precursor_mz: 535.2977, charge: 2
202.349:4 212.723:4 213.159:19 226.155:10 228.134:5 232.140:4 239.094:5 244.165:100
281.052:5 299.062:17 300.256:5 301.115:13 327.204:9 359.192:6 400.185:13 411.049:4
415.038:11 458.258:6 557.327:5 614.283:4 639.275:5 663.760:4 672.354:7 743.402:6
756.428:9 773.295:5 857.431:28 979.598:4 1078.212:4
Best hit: VLNADVVDPK - secure, 99%
Calculated monoisotopic mass: 1068.5815 Da | Backbone bonds with an ion: 7 of 9 | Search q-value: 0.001 | Protein match: DNA-directed RNA polymerase subunit beta' (rpoC2, B1XHW1) | Measured neutral mass: 1068.581 Da | Order not shown by the fragments: V1-L2, P9-K10
Labelled peaks:
244.165 → y2+
857.431 → y8+
213.159 → b2+
301.115 → NAD internal
400.185 → NADV internal
226.155 → y2-H2O+
327.204 → b3+
672.354 → y6+
458.258 → y4+
359.192 → y3+
557.327 → y5+
228.134 → LN internal

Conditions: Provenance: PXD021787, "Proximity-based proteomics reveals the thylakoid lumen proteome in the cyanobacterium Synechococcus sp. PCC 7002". Species in the dataset: Synechococcus sp. and Picosynechococcus sp. PCC 7002. Sample conditions: strain: PCC 7002; material: cells; medium: A+ medium, 37 °C, continuous light; treatment: biotin-phenol 2.5 mM 30 min then H2O2 10 mM 1 min (APEX2 labelling); extract: streptavidin enrichment of biotinylated proteins, on-bead trypsin digest. Peptides were produced with trypsin as the protease. Measurements were performed with Q Exactive HF-X as the instrument. Peaks come from MaxQuant's processed lists, in which most multiply charged fragments are given as 1+.